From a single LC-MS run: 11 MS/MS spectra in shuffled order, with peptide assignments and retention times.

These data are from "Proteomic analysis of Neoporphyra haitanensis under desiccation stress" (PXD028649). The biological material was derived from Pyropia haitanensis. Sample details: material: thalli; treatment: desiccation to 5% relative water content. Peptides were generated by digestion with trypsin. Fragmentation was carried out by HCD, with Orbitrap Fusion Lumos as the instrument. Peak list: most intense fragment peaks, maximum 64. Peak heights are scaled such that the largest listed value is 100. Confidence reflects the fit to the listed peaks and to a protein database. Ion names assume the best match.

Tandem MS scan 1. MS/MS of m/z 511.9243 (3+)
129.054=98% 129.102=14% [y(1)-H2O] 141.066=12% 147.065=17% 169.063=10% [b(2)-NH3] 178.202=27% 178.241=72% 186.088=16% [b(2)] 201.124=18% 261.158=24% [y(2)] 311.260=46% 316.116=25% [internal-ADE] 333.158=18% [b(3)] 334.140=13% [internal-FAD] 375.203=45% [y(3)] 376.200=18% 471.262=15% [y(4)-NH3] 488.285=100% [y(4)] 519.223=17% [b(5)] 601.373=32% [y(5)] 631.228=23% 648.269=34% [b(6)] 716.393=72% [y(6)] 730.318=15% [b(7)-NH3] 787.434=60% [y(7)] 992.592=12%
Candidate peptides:
- ANFADEVADILNNK [confident, 99%]
Eluted at 57.1 min

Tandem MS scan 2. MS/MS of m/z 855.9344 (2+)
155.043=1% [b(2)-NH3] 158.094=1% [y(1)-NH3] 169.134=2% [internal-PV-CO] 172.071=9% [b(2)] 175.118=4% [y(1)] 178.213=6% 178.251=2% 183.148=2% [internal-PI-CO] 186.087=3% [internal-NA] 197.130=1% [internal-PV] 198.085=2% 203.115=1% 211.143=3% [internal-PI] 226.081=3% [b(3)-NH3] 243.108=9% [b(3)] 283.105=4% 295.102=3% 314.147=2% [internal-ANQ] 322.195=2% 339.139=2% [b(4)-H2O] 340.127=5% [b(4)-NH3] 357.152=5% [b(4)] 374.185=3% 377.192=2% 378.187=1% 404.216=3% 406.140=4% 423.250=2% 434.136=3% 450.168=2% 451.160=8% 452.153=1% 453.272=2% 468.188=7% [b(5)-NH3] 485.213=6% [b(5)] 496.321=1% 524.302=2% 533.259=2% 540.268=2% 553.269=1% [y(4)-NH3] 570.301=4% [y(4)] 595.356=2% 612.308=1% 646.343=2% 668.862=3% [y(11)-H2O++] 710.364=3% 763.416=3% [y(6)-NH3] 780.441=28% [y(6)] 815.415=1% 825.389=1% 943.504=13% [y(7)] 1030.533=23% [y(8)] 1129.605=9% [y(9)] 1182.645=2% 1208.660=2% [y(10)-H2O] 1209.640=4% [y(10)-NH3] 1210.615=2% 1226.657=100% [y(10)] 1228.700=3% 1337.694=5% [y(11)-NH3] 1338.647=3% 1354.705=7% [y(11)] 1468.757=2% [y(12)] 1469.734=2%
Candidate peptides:
- GNANQPVSYPIFTFR [confident, 99%]
Eluted at 51.2 min

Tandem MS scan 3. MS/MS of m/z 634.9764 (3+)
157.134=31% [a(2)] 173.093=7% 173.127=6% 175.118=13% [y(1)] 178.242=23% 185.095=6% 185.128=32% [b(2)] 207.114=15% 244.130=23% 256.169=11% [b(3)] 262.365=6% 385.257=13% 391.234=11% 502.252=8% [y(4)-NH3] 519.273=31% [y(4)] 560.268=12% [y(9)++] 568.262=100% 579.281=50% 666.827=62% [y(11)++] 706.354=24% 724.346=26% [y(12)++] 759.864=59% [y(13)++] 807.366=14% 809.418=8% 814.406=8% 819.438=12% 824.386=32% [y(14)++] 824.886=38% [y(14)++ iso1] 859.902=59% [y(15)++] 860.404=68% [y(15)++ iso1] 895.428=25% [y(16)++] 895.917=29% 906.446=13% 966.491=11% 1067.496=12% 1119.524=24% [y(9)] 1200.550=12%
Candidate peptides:
- LAAEADGRPPQYDGTWR [confident, 99%]
Eluted at 23.5 min

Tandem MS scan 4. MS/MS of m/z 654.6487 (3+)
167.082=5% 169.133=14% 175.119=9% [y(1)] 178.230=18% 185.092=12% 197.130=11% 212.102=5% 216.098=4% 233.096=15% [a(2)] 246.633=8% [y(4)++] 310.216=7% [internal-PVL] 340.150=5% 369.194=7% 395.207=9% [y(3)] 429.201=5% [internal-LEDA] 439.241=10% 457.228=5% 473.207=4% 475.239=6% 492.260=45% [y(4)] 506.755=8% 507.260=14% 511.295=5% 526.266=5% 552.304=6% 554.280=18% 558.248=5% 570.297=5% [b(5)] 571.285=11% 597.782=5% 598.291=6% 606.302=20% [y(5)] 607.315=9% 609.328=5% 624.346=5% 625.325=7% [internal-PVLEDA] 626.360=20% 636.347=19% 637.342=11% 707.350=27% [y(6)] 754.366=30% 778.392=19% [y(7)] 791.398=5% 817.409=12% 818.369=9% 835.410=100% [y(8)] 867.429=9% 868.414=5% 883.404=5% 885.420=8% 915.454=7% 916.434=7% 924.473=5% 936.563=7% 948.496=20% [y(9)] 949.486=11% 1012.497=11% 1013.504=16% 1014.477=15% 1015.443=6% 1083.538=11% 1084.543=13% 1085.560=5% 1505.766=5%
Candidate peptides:
- EMPVLEDAEIGATNPYGR [confident, 99%]
Eluted at 45.8 min

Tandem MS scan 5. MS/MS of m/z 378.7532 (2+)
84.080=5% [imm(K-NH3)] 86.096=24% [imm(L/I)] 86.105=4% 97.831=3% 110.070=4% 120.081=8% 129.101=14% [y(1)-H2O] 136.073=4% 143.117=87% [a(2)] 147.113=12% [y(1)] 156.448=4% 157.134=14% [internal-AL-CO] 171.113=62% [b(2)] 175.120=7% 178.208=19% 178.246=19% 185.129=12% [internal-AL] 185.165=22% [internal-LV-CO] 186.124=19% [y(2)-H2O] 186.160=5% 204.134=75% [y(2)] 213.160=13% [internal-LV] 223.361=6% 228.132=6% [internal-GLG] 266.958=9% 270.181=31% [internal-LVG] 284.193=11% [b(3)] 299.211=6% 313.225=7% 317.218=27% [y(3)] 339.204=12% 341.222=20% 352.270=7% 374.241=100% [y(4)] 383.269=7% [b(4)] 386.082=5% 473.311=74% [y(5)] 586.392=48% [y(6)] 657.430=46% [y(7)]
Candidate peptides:
- VALVGLGK [confident, 99%]
Eluted at 27.0 min

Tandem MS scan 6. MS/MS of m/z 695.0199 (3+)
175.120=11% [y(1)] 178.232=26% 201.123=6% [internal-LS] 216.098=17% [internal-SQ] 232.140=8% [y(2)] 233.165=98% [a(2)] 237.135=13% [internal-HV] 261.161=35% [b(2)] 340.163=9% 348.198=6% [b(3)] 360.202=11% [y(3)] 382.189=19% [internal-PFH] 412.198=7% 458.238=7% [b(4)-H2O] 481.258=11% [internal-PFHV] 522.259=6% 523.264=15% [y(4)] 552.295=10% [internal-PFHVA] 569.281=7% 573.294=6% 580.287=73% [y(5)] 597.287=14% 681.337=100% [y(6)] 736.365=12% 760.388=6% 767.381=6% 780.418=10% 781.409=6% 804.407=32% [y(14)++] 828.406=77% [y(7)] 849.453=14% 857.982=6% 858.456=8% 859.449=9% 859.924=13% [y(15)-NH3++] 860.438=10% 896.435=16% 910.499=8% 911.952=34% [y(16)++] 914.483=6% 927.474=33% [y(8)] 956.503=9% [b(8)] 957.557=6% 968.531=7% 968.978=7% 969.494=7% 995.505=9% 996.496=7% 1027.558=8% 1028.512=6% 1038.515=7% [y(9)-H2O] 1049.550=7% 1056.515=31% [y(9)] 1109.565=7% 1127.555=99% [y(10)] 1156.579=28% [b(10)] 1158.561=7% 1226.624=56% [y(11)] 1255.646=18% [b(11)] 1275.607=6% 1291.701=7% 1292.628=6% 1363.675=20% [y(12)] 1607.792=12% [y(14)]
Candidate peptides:
- FLSQPFHVAEVFTGYQGR [confident, 99%]
Eluted at 51.0 min

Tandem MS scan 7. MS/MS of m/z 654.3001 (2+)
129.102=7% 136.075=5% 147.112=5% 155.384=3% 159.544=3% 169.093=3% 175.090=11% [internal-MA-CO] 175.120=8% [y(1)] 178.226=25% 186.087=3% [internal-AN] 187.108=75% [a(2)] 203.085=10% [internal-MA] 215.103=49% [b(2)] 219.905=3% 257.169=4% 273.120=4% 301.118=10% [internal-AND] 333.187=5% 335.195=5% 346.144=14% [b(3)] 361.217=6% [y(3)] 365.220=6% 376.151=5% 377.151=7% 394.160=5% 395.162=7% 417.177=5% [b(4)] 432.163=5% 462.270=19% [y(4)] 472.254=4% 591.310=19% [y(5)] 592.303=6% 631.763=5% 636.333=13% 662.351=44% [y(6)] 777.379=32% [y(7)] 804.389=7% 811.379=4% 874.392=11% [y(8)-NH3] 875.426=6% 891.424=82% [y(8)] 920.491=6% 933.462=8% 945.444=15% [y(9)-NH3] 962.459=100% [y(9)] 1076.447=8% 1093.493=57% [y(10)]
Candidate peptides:
- DVMANDAETSVR [confident, 99%]
Eluted at 15.3 min

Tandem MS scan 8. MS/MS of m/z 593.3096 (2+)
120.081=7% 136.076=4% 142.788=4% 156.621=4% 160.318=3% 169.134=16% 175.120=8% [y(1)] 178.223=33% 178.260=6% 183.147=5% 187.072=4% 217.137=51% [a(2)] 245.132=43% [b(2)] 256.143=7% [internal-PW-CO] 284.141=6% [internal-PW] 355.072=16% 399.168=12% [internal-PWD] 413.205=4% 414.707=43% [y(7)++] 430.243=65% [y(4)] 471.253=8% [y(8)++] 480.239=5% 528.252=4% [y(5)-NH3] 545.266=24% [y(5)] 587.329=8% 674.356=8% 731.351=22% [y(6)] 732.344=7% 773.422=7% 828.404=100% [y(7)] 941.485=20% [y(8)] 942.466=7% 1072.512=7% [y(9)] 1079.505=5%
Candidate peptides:
- IMLPWDPTGR [confident, 99%]
Eluted at 52.0 min

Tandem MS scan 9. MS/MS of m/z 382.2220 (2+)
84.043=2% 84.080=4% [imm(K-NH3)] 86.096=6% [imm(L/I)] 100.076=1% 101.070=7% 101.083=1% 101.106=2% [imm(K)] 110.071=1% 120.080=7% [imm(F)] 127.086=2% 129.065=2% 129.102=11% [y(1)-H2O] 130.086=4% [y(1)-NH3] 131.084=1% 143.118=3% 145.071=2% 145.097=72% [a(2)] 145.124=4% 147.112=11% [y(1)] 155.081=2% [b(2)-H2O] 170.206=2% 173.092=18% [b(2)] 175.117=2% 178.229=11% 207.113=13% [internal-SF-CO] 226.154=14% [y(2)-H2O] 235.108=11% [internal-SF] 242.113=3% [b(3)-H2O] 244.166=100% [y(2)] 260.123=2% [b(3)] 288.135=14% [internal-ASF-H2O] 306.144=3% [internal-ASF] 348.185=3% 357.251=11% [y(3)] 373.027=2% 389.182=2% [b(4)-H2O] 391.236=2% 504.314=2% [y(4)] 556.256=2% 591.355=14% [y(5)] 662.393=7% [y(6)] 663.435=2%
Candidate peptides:
- TASFLPK [confident, 99%]
Eluted at 23.6 min

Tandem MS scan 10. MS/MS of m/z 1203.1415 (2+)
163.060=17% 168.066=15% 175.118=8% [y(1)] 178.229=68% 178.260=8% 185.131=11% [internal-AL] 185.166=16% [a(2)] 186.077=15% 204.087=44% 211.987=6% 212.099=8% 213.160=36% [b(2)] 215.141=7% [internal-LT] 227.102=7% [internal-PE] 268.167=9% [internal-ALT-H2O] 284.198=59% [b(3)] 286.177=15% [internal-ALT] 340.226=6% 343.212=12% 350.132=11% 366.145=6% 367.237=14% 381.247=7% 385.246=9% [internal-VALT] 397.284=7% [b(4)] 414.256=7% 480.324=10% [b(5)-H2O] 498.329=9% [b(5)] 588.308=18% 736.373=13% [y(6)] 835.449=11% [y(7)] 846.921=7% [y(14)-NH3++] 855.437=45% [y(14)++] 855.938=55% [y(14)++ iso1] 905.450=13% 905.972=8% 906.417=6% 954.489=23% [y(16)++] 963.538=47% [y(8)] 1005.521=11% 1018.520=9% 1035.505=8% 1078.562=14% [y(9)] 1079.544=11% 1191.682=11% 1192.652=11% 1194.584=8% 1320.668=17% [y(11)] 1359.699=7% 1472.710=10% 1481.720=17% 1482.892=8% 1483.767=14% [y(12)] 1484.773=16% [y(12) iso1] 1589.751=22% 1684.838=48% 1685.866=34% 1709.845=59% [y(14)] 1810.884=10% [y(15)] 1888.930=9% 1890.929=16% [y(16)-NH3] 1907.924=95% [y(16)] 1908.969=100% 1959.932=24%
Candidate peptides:
- LVALTPTPEYELDKVNNGLYR [confident, 99%]
Eluted at 46.0 min

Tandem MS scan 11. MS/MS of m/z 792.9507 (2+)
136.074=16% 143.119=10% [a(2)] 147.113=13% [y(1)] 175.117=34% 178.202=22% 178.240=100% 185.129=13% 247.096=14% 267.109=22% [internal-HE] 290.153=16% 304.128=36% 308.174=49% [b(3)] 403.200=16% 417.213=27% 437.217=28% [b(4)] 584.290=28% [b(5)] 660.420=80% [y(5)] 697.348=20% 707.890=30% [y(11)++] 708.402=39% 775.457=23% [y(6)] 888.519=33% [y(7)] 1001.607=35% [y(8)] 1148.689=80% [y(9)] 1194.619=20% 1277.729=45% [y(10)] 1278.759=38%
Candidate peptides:
- VAHEFILDLRPFK [confident, 99%]
Eluted at 47.0 min